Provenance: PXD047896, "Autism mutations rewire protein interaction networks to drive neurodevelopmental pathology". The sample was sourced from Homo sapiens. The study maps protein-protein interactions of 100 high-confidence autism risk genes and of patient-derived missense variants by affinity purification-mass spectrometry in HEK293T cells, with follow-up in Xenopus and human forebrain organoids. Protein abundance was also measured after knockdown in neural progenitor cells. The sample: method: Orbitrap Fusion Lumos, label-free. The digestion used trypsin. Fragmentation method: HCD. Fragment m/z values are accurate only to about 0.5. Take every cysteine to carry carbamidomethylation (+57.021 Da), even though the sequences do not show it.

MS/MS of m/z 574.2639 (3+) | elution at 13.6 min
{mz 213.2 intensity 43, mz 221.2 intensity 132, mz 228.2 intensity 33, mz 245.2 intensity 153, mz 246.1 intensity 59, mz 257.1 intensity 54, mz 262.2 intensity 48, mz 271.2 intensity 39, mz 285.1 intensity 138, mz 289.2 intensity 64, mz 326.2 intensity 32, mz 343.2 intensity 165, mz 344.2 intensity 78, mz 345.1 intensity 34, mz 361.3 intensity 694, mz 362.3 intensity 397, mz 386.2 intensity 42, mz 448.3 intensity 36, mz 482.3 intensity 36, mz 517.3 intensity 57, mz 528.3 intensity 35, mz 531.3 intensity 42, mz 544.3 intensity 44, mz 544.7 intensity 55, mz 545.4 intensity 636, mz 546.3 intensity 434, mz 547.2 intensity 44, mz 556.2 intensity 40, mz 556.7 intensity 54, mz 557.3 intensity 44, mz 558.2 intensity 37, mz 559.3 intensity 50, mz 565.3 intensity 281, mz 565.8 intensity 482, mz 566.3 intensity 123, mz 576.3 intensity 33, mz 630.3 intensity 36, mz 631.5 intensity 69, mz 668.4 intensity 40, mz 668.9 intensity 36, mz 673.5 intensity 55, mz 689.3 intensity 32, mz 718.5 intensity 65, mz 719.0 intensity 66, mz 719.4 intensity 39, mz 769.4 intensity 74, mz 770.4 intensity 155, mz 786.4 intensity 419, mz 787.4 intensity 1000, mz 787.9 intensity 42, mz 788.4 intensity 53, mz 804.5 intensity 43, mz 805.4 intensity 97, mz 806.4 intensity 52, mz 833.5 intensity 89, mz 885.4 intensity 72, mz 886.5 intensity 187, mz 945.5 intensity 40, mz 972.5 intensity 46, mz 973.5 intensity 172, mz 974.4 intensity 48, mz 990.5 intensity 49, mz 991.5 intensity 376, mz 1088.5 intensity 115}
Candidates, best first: {"M(+15.99)HTGGETSACKPSSVR": 0.99}
Bond coverage: 9 of 15
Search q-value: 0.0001
Protein: Dual specificity tyrosine-phosphorylation-regulated kinase 1A (DYRK1A, Q13627)
Location: 1-16
Precursor neutral mass: 1719.770 Da
Labelled peaks:
{mz 213.2 intensity 43 n/a, mz 221.2 intensity 132 n/a, mz 228.2 intensity 33 n/a, mz 245.2 intensity 153 n/a, mz 246.1 intensity 59 n/a, mz 257.1 intensity 54 n/a, mz 262.2 intensity 48 n/a, mz 271.2 intensity 39 n/a, mz 285.1 intensity 138 b2, mz 289.2 intensity 64 n/a, mz 326.2 intensity 32 n/a, mz 343.2 intensity 165 y3-18, mz 344.2 intensity 78 n/a, mz 345.1 intensity 34 n/a, mz 361.3 intensity 694 y3, mz 362.3 intensity 397 n/a, mz 386.2 intensity 42 b3, mz 448.3 intensity 36 y4, mz 482.3 intensity 36 b5-18, mz 517.3 intensity 57 n/a, mz 528.3 intensity 35 y5-17, mz 531.3 intensity 42 n/a, mz 544.3 intensity 44 n/a, mz 544.7 intensity 55 n/a, mz 545.4 intensity 636 y5, mz 546.3 intensity 434 n/a, mz 547.2 intensity 44 n/a, mz 556.2 intensity 40 n/a, mz 556.7 intensity 54 n/a, mz 557.3 intensity 44 n/a, mz 558.2 intensity 37 n/a, mz 559.3 intensity 50 n/a, mz 565.3 intensity 281 n/a, mz 565.8 intensity 482 n/a, mz 566.3 intensity 123 n/a, mz 576.3 intensity 33 n/a, mz 630.3 intensity 36 n/a, mz 631.5 intensity 69 n/a, mz 668.4 intensity 40 y13^2, mz 668.9 intensity 36 n/a, mz 673.5 intensity 55 y6, mz 689.3 intensity 32 n/a, mz 718.5 intensity 65 n/a, mz 719.0 intensity 66 y14^2, mz 719.4 intensity 39 n/a, mz 769.4 intensity 74 n/a, mz 770.4 intensity 155 n/a, mz 786.4 intensity 419 n/a, mz 787.4 intensity 1000 y15^2, mz 787.9 intensity 42 n/a, mz 788.4 intensity 53 n/a, mz 804.5 intensity 43 n/a, mz 805.4 intensity 97 n/a, mz 806.4 intensity 52 n/a, mz 833.5 intensity 89 y7, mz 885.4 intensity 72 n/a, mz 886.5 intensity 187 y8-18, mz 945.5 intensity 40 n/a, mz 972.5 intensity 46 n/a, mz 973.5 intensity 172 y9-18, mz 974.4 intensity 48 y9-18 isotope, mz 990.5 intensity 49 n/a, mz 991.5 intensity 376 y9, mz 1088.5 intensity 115 n/a}